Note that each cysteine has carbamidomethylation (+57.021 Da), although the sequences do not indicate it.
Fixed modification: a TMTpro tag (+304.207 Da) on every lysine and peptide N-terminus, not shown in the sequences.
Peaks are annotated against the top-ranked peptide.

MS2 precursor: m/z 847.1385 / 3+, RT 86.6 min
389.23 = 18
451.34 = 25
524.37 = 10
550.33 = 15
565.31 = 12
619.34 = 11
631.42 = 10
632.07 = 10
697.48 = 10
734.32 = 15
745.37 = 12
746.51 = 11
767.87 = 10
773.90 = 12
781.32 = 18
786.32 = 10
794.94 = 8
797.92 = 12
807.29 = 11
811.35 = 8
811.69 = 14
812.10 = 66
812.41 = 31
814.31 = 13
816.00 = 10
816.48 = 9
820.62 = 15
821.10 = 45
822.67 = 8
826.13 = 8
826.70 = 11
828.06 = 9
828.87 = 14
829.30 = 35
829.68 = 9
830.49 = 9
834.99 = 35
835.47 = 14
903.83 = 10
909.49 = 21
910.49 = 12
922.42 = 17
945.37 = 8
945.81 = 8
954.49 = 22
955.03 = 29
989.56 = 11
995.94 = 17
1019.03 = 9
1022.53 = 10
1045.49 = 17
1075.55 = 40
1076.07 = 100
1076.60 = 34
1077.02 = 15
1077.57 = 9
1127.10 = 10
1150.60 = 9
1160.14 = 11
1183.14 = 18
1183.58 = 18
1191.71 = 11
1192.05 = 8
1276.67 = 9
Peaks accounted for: 524.37 y4; 781.32 y6 +QE; 909.49 y7 +Q; 1022.53 y8 +L; 1150.60 y9 +Q; 954.49 y16^2+; 745.37 b4; 989.56 b6 +ED; 1276.67 b9 +SAE; 816.00 b12^2+ +LQL; 1183.14 b18^2+; 910.49 y7 M+1
Top hit: IITIEDSAELQLQQEHVIR
ID confidence: high
Other contenders: -
Mods: only the fixed ones; Theoretical neutral mass: 2538.3978 Da; Matched intensity: 15%; Backbone bonds with an ion: 10 of 18; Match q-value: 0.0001; Species: Streptomyces formicae; Order taken from the database: I1-T3, E5-D6, S7-E9, Q14-E15, H16-I18

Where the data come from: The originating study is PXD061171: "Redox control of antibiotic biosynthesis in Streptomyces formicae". In terms of species, the sample is from Streptomyces formicae. Sample conditions: material: whole-cell biomass; medium: SFM agar; time: 5 days growth. Proteins were proteolysed with trypsin. Fragmentation by CID; spectra measured on Orbitrap Eclipse. MS2 resolution: low (0.5 m/z tolerance).